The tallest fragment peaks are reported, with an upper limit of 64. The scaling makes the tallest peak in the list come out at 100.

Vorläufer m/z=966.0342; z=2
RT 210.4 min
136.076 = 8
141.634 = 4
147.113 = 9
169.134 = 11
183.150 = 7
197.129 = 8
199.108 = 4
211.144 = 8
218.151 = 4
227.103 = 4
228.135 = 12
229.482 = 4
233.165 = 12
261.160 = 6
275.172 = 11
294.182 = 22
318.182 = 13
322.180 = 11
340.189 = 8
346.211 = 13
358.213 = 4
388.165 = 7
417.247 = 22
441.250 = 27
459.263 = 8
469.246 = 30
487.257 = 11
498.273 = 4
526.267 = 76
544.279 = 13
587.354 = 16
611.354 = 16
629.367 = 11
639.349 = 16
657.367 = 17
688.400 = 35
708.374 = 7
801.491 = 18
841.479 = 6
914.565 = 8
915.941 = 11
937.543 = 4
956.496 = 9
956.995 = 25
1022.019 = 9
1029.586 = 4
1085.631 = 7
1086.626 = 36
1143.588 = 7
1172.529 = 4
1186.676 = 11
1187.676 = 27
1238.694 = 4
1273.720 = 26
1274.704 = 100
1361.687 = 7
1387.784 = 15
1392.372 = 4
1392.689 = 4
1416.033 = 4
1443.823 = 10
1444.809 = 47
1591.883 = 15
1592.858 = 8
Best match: EPLFGISTGN[Deamidated]IITGLAAGAK
ID confidence: fairly high
Also possible: nothing close
Mods: deamidation on N10
Molecular formula: C87H143N21O28
Theoretical neutral mass: 1930.0411 Da
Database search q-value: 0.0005
Protein match: Carbamoyl-phosphate synthase [ammonia], mitochondrial (Cps1, Q8C196)
Protein positions: 288-307
Taxon: Mus musculus
Peak assignments: y1 147.11, y2 218.15, y3 275.17, y4 346.21, y5 417.25, y7 587.35, y8 688.40, y9 801.49, y10 914.57, y11 1029.59, y12 1086.63, y13 1187.68, y14 1274.70, y15 1387.78, y16 1444.81, y17 1591.88, b2 227.10, b3 340.19, b4 487.26, b5 544.28, b6 657.37, b3-H2O 322.18, b4-H2O 469.25, b5-H2O 526.27, b6-H2O 639.35, a2 199.11, a4 459.26, a6 629.37, int PL-CO 183.15, int PL 211.14, int LF-CO 233.17, int LF 261.16, int LFG 318.18, int PLF 358.21

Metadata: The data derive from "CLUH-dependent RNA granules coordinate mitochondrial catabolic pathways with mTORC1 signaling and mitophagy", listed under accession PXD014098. The biological material was derived from Mus musculus. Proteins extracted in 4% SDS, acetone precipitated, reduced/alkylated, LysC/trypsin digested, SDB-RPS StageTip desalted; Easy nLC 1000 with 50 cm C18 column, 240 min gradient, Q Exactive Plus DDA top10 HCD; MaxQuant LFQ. Sample details: material: primary hepatocytes; genotype: liver-specific Cluh knockout. Enzyme: trypsin. Fragmentation used: HCD.